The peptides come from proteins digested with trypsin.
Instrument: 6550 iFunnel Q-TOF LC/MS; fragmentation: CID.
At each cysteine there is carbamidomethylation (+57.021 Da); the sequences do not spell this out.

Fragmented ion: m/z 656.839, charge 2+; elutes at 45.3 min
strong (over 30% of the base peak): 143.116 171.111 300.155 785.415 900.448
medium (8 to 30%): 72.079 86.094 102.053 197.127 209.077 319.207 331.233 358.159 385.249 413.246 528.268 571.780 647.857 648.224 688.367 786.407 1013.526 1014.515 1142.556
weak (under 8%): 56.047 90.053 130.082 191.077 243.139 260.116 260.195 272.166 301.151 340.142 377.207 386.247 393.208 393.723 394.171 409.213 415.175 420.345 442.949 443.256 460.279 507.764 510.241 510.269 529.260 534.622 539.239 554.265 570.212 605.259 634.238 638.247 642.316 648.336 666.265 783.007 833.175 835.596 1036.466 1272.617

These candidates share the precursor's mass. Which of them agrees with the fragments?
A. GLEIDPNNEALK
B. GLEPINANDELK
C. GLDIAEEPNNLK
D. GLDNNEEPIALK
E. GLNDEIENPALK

Candidate A, GLEIDPNNEALK. For the b and y ions, the match counts are 14 for A, 6 for B, 4 for C, 5 for D and 6 for E.

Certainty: secure
Labelled peaks: 260.195 = y2, 331.233 = y3, 460.279 = y4, 688.367 = y6, 785.415 = y7, 393.208 = y7++, 900.448 = y8, 1013.526 = y9, 1142.556 = y10, 571.780 = y10++, 171.111 = b2, 300.155 = b3, 413.246 = b4, 528.268 = b5, 443.256 = y4-NH3, 1036.466 = b10-NH3, 143.116 = a2, 648.336 = parent-NH3++, 358.159 = EID internal, 86.094 = imm L/I, 102.053 = imm E